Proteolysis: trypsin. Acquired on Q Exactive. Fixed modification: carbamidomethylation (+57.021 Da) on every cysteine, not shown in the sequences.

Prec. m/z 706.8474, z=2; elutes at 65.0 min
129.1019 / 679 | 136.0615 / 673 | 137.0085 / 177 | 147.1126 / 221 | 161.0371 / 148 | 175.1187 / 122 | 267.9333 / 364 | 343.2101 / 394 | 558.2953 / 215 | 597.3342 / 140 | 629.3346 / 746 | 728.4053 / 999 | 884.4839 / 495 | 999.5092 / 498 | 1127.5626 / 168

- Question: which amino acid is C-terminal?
  Arginine, i.e. R.

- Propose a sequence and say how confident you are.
  - GNNQDGVVASQPAR (very strong, 99%)

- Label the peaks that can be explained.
  - 728.4053: y7
- 629.3346: y6
- 999.5092: y10
- 884.4839: y9
- 343.2101: y3
- 558.2953: y5
- 1127.5626: y11
- 175.1187: y1

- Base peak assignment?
  mz=728.4053; ion=y7; description=the last 7 residues (VASQPAR), charge 1+

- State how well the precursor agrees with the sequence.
  The deviation from the calculated m/z of 706.8475 is -0.1 ppm.

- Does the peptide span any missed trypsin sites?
  There are none.